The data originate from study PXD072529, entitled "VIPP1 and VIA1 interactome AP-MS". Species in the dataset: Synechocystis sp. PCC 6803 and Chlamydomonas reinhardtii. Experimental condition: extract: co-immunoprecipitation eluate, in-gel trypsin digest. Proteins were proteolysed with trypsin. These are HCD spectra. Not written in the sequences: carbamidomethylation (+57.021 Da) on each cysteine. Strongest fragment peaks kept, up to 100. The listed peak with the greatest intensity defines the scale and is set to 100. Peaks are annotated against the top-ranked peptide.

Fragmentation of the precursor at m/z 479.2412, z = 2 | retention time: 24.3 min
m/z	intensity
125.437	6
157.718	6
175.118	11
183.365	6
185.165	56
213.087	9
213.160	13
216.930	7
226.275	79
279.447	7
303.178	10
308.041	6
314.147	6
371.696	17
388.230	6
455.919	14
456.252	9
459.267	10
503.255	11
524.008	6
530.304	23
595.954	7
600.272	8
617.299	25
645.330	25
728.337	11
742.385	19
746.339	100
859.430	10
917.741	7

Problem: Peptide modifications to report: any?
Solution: No.

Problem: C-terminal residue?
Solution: Arginine, R.

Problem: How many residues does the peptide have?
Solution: 11 amino acid residues.

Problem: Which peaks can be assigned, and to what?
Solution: 175.118 = y1 +R, 388.230 = y4 +AAA, 459.267 = y5 +A, 530.304 = y6 +A, 645.330 = y7 +D, 742.385 = y8 +P, 371.696 = y8++

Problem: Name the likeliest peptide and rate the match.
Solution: GGTPDAAAAAR - 0.99

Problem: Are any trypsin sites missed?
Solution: Missed cleavages: none.

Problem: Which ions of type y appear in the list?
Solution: y1, y4, y5, y6, y7 and y8.

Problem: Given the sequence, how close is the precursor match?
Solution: A theoretical m/z of 479.2411 puts the error at +0.3 ppm.